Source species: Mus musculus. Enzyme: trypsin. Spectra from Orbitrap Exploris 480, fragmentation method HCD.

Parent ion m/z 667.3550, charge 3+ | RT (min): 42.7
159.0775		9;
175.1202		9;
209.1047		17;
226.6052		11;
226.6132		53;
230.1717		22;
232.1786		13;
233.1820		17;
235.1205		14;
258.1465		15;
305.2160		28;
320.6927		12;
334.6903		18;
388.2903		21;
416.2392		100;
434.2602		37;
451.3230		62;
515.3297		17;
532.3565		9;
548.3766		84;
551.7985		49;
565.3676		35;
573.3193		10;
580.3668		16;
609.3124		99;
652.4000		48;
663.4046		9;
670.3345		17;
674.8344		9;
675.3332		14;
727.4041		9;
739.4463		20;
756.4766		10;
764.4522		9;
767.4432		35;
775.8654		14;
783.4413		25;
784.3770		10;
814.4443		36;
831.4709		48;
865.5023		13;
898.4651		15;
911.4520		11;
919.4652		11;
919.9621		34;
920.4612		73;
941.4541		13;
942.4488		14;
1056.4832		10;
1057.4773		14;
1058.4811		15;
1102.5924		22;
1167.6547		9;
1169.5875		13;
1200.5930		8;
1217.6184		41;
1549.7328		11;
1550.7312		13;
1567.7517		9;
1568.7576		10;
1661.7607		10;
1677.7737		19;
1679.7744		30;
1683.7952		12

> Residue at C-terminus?
K, lysine.

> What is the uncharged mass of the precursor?
It comes to 1999.043 Da, via (m/z − 1.00728) × 3.

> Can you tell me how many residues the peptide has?
Residue count: 13.

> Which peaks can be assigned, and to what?
451.3230 [y(1) +K(+304.21)]; 565.3676 [y(2) +N]; 652.4000 [y(3) +S]; 783.4413 [y(4) +M]; 898.4651 [y(5) +D]; 1169.5875 [y(8) +VGD]; 532.3565 [b(2) +(+304.21)-RA]; 831.4709 [b(5) +PSD]; 416.2392 [b(5)++]; 1102.5924 [b(8) +VGD]; 551.7985 [b(8)++]; 1217.6184 [b(9) +D]; 609.3124 [b(9)++]; 674.8344 [b(10)++ +M]; 1549.7328 [b(12) +SN]; 515.3297 [b(2)-NH3]; 814.4443 [b(5)-NH3]; 1200.5930 [b(9)-NH3]; 305.2160 [tag ion]; 675.3332 [b(10)++ isotope]; 1550.7312 [b(12) isotope]

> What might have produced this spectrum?
- (+304.21)-RAPSDVGDDMSNK(+304.21) | 0.99

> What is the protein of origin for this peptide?
Syndecan-4 (Sdc4, O35988), residues 116 to 128.

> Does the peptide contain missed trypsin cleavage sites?
Count: 1. Location: after R1.